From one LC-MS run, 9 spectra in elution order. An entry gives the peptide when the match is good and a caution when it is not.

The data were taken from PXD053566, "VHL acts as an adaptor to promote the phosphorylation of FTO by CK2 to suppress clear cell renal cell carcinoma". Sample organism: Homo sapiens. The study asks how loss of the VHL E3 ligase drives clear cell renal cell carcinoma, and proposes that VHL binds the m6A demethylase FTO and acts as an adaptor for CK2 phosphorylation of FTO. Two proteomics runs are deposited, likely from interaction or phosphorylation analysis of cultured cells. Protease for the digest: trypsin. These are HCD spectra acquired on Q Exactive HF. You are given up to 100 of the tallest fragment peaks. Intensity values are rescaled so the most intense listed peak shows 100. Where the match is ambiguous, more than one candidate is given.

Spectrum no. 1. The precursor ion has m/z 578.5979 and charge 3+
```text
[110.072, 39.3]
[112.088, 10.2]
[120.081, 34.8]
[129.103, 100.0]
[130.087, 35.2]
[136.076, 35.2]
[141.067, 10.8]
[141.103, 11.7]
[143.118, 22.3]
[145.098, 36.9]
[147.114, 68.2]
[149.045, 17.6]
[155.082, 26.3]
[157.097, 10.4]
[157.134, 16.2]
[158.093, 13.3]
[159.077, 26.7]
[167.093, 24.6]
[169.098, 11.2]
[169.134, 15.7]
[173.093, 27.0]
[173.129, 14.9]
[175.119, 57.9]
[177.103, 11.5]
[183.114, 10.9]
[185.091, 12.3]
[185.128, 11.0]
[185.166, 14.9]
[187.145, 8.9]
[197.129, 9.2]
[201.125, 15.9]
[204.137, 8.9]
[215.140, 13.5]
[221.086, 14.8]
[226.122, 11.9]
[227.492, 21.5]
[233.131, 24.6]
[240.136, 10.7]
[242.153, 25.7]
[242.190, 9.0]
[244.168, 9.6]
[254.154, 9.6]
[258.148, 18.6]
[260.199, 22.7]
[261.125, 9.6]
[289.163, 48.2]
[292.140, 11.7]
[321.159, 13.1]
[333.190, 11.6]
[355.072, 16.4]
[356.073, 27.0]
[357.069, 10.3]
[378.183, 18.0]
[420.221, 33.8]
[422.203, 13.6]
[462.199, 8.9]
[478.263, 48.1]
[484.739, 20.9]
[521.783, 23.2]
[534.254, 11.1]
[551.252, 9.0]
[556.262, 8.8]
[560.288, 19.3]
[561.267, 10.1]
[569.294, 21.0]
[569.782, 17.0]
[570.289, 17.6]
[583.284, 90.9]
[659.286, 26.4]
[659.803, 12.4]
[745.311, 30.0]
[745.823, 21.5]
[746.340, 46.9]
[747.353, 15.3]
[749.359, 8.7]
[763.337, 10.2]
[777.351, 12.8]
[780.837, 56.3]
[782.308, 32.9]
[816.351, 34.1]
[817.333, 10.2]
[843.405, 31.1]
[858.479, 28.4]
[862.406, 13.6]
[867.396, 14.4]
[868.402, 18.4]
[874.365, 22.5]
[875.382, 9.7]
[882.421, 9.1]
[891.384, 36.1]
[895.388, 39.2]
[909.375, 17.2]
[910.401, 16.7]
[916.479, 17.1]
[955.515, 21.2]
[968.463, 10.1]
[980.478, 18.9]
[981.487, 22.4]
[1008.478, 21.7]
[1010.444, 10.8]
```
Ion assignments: 175.12 y1 +R, 333.19 y3 +SA, 420.22 y4 +S, 583.28 y5 +Y, 292.14 y5 2+, 746.34 y6 +Y, 843.41 y7 +P, 422.20 y7 2+, 534.25 b4, 777.35 b6 +E[+57.0215]G, 891.38 b7 +N, 158.09 y1-NH3, 874.37 b7-NH3, 867.40 precursor 2+, 112.09 imm(R-NH3), 120.08 imm(F), 136.08 imm(Y)
Candidate peptides:
1. KFEEE[+57.0215]GNPYYSSAR, probability 60%
2. KFEE[+57.0215]EGNPYYSSAR, probability 5%
The peaks do not settle the modification site.

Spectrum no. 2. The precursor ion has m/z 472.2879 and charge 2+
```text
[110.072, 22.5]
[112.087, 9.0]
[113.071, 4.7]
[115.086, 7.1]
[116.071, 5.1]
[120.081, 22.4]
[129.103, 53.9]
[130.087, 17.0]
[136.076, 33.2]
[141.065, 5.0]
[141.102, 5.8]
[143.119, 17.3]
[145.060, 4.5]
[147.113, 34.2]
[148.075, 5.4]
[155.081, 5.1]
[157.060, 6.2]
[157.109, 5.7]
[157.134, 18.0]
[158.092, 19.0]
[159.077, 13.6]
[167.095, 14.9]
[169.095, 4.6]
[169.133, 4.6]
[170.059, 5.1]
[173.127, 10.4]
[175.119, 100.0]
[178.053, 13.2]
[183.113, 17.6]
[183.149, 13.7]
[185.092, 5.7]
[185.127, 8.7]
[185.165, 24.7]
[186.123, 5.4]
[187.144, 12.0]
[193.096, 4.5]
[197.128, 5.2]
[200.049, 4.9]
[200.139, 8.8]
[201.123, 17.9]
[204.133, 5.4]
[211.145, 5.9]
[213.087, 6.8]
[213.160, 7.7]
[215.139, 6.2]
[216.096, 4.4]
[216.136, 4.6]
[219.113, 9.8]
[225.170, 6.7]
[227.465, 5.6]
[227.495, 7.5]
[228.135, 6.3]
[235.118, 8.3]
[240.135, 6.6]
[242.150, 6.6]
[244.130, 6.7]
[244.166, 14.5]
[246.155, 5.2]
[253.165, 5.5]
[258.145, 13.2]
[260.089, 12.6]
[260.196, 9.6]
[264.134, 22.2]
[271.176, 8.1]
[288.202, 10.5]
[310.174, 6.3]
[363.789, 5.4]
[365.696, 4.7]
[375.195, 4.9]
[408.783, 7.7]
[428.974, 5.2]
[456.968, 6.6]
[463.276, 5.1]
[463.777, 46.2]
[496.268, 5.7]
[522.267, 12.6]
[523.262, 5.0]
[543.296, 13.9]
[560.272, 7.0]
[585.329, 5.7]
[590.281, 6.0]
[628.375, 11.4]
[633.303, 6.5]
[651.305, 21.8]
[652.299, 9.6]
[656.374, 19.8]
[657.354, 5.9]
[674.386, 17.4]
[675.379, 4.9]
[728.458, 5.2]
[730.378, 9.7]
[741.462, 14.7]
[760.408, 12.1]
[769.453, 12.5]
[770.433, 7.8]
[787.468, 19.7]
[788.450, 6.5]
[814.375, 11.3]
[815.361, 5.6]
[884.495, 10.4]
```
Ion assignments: 175.12 y1 +R, 288.20 y2 +L, 674.39 y5 +SE[+57.0215]L, 787.47 y6 +L, 543.30 b4, 656.37 b5 +L, 769.45 b6 +L, 157.11 y1-H2O, 158.09 y1-NH3, 271.18 y2-NH3, 657.35 y5-NH3, 770.43 y6-NH3, 253.17 b2-NH3, 628.38 a5, 741.46 a6, 463.78 precursor-NH3 2+, 112.09 imm(R-NH3)
Candidate peptides:
1. RLSE[+57.0215]LLR, probability 60%

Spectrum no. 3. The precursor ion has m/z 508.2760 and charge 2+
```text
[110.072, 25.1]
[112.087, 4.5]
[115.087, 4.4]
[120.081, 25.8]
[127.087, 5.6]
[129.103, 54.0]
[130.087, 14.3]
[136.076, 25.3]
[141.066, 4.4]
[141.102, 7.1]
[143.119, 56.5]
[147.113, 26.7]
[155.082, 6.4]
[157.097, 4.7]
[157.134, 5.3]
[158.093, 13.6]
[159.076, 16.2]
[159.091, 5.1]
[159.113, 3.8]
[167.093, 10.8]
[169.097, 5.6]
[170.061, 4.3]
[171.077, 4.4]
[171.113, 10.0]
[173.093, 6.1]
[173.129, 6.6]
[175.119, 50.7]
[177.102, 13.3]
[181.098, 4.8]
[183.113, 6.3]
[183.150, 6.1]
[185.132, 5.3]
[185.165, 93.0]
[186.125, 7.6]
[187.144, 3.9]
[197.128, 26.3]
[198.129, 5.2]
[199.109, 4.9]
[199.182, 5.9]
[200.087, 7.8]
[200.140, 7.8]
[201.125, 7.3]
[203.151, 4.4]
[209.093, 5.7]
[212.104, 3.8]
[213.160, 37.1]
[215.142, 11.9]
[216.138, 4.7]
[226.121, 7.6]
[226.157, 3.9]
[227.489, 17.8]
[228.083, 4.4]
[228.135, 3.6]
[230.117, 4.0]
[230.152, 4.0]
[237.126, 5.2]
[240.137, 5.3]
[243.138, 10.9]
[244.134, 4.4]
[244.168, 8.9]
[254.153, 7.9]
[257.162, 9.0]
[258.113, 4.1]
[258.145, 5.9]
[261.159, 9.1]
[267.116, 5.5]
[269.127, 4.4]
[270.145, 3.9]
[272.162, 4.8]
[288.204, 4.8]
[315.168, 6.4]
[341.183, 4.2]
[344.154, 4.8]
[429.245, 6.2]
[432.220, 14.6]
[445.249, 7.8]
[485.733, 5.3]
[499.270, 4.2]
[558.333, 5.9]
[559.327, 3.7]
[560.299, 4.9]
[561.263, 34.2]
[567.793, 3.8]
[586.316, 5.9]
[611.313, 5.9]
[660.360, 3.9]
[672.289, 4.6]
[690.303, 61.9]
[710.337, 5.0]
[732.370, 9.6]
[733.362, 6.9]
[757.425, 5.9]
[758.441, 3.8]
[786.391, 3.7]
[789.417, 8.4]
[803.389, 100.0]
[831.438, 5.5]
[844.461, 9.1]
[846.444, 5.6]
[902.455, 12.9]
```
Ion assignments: 175.12 y1 +R, 432.22 y3 +AE[+57.0215], 561.26 y4 +E, 690.30 y5 +E, 803.39 y6 +I, 902.46 y7 +V, 213.16 b2 +LV, 158.09 y1-NH3, 344.15 y2-NH3, 672.29 y5-H2O, 185.17 a2, 499.27 precursor-H2O 2+, 112.09 imm(R-NH3)
Candidate peptides:
1. LVIEEAE[+57.0215]R, probability 75%

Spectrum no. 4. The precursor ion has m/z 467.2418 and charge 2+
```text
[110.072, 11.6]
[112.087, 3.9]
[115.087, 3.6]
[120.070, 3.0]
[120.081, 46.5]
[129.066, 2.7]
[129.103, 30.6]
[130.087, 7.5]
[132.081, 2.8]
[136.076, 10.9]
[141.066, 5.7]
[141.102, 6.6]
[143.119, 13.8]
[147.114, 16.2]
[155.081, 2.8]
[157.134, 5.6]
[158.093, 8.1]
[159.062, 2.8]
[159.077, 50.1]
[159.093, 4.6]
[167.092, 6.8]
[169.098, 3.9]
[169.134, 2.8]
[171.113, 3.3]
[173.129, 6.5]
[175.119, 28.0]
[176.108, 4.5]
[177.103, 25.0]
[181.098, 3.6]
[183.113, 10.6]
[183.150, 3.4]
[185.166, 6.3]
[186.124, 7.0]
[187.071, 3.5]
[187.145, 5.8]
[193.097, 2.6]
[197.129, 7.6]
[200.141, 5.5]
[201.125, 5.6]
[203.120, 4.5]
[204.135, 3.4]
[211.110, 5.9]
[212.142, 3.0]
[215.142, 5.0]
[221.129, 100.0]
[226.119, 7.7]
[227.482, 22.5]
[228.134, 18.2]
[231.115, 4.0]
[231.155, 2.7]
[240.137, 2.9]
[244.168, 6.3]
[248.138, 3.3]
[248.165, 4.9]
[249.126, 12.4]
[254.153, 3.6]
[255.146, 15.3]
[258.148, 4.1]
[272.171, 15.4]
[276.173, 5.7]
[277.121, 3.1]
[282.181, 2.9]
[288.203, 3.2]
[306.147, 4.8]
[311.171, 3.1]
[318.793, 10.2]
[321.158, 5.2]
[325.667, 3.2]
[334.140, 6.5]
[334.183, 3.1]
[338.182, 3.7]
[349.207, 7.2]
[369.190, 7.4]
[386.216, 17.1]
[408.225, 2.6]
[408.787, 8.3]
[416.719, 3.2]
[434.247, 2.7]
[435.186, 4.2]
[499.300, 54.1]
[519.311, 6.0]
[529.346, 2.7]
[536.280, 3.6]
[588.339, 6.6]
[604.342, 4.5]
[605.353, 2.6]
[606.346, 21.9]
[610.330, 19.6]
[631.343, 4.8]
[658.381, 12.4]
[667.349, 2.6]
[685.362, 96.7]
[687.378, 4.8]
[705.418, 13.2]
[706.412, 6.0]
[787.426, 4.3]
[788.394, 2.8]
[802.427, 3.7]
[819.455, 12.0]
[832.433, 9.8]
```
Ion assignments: 175.12 y1 +R, 272.17 y2 +P, 386.22 y3 +N, 499.30 y4 +I, 685.36 y5 +E[+57.0215], 832.43 y6 +F, 416.72 y6 2+, 249.13 b2 +TF, 435.19 b3 +E[+57.0215], 158.09 y1-NH3, 255.15 y2-NH3, 369.19 y3-NH3, 667.35 y5-H2O, 334.18 y5-H2O 2+, 231.12 b2-H2O, 221.13 a2, 200.14 internal-IN-CO, 228.13 internal-IN, 306.15 internal-FE[+57.0215]-CO, 334.14 internal-FE[+57.0215], 112.09 imm(R-NH3), 120.08 imm(F)
Candidate peptides:
1. TFE[+57.0215]INPR, probability 90%
Elemental formula: C41H64N12O13
Monoisotopic mass: 932.4716 Da
Precursor error: -2.7 ppm

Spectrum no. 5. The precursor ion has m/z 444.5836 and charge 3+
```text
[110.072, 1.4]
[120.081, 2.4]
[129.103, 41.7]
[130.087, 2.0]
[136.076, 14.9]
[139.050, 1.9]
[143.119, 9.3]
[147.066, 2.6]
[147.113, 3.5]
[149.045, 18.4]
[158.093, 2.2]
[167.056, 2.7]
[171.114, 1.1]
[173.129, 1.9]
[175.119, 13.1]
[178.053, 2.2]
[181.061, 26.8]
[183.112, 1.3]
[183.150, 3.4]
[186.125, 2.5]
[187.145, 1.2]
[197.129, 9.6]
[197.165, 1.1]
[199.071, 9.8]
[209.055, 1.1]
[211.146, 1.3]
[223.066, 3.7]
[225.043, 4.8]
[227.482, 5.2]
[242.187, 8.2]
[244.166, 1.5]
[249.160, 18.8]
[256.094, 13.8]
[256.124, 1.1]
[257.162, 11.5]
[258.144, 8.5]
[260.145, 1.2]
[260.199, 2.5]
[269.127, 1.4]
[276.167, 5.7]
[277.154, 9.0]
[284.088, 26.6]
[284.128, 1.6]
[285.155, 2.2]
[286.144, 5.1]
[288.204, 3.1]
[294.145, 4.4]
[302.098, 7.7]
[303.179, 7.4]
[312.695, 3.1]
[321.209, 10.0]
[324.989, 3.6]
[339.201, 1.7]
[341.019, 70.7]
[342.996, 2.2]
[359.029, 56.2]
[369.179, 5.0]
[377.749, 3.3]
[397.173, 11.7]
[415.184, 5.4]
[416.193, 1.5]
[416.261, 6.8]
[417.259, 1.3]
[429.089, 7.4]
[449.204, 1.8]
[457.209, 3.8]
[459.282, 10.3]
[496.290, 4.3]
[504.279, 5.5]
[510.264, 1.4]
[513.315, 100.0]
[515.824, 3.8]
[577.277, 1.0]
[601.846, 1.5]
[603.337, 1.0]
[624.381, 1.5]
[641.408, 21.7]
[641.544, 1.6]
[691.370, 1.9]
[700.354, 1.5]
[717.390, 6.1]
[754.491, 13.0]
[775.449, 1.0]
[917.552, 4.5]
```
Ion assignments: 175.12 y1 +R, 303.18 y2 +Q, 416.26 y3 +I, 513.32 y4 +P, 257.16 y4 2+, 641.41 y5 +K, 321.21 y5 2+, 754.49 y6 +L, 377.75 y6 2+, 917.55 y7 +Y, 459.28 y7 2+, 515.82 y8 2+ +L, 601.85 y9 2+ +D[+57.0215], 302.10 b2 +ED[+57.0215], 415.18 b3 +L, 158.09 y1-NH3, 496.29 y4-NH3, 624.38 y5-NH3, 312.70 y5-NH3 2+, 284.09 b2-H2O, 397.17 b3-H2O, 339.20 internal-PIQ, 449.20 internal-D[+57.0215]LY, 136.08 imm(Y)
Candidate peptides:
1. ED[+57.0215]LYLKPIQR, probability 80%
2. E[+57.0215]DLYLKPIQR, probability 5%
The peaks do not settle the modification site.
Taxon: Homo sapiens

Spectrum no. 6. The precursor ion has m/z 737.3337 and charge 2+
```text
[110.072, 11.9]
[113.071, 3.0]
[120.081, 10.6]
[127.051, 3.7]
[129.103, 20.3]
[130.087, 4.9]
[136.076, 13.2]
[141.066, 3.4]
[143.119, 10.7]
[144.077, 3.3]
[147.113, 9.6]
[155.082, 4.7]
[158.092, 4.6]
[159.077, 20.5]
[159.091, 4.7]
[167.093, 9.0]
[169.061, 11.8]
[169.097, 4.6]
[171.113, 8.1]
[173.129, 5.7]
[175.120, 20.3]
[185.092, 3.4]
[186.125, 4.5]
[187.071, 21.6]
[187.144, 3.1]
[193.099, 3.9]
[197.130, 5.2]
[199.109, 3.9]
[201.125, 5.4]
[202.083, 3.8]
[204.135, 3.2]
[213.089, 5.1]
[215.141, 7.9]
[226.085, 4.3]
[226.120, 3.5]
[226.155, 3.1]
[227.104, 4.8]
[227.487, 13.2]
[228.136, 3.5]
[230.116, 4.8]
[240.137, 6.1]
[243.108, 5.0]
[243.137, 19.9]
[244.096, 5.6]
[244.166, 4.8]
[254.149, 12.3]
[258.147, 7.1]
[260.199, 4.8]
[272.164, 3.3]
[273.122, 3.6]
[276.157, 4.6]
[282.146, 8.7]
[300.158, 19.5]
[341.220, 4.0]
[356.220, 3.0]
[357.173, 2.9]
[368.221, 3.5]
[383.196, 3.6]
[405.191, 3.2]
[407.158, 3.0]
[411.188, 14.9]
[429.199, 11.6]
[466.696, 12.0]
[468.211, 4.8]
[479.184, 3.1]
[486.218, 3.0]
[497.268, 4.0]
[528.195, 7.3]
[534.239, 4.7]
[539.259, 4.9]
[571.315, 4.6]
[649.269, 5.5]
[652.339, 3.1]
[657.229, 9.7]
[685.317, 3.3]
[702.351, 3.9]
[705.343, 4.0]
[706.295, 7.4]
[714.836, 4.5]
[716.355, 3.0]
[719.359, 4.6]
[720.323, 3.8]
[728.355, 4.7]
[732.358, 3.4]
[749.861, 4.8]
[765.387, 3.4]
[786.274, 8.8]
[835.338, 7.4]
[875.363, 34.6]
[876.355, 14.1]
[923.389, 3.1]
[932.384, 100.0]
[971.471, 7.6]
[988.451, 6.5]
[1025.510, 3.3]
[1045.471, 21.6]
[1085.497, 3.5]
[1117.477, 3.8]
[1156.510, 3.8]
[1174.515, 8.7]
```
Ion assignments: 147.11 y1 +K, 276.16 y2 +E, 534.24 y4 +EE, 649.27 y5 +D, 835.34 y6 +E[+57.0215], 932.38 y7 +P, 466.70 y7 2+, 1045.47 y8 +L, 1174.52 y9 +E, 187.07 b2 +EG, 300.16 b3 +L, 429.20 b4 +E, 129.10 y1-H2O, 130.09 y1-NH3, 258.15 y2-H2O, 1156.51 y9-H2O, 169.06 b2-H2O, 282.15 b3-H2O, 411.19 b4-H2O, 159.08 a2, 272.16 a3, 356.22 internal-LEL, 528.20 internal-PE[+57.0215]DE
Candidate peptides:
1. EGLELPE[+57.0215]DEEEK, probability 40%
2. EGLELPED[+57.0215]EEEK, probability 30%
The peaks do not settle the modification site.

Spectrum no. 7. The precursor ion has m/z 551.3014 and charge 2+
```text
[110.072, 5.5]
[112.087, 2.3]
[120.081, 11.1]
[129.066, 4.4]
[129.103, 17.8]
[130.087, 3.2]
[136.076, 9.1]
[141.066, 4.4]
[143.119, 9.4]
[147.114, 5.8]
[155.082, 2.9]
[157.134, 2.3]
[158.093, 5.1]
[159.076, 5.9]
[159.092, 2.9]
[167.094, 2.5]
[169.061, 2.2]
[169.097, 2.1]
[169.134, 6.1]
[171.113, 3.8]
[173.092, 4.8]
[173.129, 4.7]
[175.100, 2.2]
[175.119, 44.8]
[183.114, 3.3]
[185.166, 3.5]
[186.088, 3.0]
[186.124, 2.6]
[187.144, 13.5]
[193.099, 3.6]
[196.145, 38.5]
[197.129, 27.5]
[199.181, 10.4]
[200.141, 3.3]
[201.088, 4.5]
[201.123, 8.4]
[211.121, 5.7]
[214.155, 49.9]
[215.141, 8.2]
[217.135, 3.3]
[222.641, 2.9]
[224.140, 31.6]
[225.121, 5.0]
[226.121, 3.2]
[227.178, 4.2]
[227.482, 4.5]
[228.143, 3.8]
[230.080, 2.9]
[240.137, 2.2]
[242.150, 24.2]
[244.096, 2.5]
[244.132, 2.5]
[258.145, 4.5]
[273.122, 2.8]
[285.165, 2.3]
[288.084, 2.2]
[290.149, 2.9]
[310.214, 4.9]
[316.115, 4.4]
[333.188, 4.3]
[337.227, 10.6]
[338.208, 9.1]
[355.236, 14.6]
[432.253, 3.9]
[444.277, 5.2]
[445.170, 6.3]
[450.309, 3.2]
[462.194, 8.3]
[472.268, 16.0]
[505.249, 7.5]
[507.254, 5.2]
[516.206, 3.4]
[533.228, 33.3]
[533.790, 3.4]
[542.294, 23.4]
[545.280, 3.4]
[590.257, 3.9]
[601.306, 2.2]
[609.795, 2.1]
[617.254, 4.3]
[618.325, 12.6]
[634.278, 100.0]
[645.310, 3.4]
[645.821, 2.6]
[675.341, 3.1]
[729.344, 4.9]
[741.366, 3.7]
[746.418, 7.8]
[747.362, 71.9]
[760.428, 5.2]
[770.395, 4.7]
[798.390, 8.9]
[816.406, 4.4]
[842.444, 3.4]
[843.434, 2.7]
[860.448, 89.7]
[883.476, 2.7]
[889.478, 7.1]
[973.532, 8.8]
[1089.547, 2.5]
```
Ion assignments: 175.12 y1 +R, 290.15 y2 +D, 462.19 y3 +D[+57.0215], 533.23 y4 +A, 634.28 y5 +T, 747.36 y6 +L, 860.45 y7 +L, 973.53 y8 +L, 242.15 b2 +QL, 355.24 b3 +L, 158.09 y1-NH3, 273.12 y2-NH3, 445.17 y3-NH3, 516.21 y4-NH3, 617.25 y5-NH3, 842.44 y7-H2O, 224.14 b2-H2O, 225.12 b2-NH3, 337.23 b3-H2O, 338.21 b3-NH3, 450.31 b4-H2O, 214.16 a2, 542.29 precursor-H2O 2+, 155.08 internal-TA-H2O, 173.09 internal-TA, 187.14 internal-LT-CO, 197.13 internal-LT-H2O, 215.14 internal-LT, 288.08 internal-D[+57.0215]D, 112.09 imm(R-NH3)
Candidate peptides:
1. QLLLTAD[+57.0215]DR, probability 70%

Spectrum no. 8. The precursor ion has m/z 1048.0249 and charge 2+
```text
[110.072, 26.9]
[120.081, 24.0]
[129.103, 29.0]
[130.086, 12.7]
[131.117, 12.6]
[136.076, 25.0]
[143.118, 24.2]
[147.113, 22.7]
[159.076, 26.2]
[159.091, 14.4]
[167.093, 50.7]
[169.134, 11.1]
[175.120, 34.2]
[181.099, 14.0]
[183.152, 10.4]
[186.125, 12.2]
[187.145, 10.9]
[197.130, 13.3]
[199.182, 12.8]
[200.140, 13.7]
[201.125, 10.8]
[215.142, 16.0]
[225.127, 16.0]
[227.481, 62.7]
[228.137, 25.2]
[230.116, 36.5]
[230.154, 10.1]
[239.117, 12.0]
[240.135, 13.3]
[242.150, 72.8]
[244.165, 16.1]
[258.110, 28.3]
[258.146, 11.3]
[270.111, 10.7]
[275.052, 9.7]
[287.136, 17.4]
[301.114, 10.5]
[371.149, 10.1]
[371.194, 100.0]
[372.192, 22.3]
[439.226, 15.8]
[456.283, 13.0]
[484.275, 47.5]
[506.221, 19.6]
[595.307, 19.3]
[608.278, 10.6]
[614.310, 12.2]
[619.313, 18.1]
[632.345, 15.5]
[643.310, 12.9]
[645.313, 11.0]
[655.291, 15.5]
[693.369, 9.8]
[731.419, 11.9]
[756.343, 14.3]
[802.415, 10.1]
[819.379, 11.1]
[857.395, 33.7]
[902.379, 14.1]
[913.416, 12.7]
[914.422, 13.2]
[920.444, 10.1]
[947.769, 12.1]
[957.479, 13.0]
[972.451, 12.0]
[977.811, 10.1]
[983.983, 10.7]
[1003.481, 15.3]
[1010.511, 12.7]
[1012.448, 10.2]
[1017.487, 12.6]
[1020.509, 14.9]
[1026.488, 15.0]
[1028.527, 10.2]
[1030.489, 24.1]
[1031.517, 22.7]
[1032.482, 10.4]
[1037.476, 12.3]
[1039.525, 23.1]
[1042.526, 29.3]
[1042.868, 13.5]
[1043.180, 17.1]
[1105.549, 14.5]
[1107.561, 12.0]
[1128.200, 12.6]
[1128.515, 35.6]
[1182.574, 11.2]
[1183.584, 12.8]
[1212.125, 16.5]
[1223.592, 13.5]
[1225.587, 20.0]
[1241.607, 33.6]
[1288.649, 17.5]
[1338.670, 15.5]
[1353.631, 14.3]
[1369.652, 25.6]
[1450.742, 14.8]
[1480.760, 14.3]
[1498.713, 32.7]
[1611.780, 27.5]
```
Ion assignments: 147.11 y1 +K, 439.23 y3 +YE, 655.29 y5 +SE, 756.34 y6 +T, 857.40 y7 +T, 1128.52 y9 +D[+57.0215]V, 1241.61 y10 +L, 1369.65 y11 +Q, 1498.71 y12 +E, 1611.78 y13 +I, 242.15 b2 +IQ, 371.19 b3 +E, 484.28 b4 +I, 129.10 y1-H2O, 130.09 y1-NH3, 258.15 y2-H2O, 1223.59 y10-H2O, 225.13 b2-NH3, 456.28 a4, 1039.53 precursor-NH3 2+, 136.08 imm(Y)
Candidate peptides:
1. IQEIIEQLD[+57.0215]VTTSEYEK, probability 70%

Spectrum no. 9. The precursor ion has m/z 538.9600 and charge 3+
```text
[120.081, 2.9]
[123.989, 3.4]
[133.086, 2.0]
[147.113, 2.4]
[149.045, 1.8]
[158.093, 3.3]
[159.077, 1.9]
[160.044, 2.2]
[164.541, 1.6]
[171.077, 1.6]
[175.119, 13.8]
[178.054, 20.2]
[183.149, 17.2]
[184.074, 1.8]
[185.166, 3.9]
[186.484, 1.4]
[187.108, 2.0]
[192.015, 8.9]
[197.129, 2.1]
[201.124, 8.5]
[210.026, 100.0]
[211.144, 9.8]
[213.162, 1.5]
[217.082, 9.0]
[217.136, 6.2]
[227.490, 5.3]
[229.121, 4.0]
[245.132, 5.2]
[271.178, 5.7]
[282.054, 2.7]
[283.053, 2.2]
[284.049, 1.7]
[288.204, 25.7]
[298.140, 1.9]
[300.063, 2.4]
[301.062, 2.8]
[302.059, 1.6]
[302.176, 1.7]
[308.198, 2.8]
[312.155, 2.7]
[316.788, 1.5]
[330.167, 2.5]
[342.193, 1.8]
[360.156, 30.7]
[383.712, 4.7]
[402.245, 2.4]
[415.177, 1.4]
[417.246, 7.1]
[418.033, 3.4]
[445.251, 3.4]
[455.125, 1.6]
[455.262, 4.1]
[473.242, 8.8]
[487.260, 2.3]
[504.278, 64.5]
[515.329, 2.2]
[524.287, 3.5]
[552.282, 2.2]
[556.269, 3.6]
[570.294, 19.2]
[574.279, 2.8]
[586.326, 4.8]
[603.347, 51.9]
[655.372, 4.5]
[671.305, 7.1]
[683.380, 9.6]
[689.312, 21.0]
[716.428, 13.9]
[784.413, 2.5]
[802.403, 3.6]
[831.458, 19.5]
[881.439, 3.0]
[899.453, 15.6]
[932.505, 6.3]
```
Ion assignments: 175.12 y1 +R, 288.20 y2 +L, 417.25 y3 +E, 504.28 y4 +S, 603.35 y5 +V, 302.18 y5 2+, 716.43 y6 +I, 831.46 y7 +D, 932.51 y8 +T, 211.14 b2 +PL, 308.20 b3 +P, 455.26 b4 +F, 570.29 b5 +D, 683.38 b6 +L, 899.45 b8 +TD, 158.09 y1-NH3, 271.18 y2-NH3, 552.28 b5-H2O, 881.44 b8-H2O, 183.15 a2, 185.17 internal-IV-CO, 187.11 internal-VS, 213.16 internal-IV, 217.08 internal-TD, 312.16 internal-DLT-H2O, 330.17 internal-DLT, 360.16 internal-PFD, 473.24 internal-LPFD, 689.31 internal-PFDLTD, 120.08 imm(F)
Candidate peptides:
1. PLPFDLTDIVSELR, probability 99%
Elemental formula: C74H119N17O23
Monoisotopic mass: 1613.8665 Da
Precursor error: -5.1 ppm
Taxon: Homo sapiens
Specificity: one end was not made by the enzyme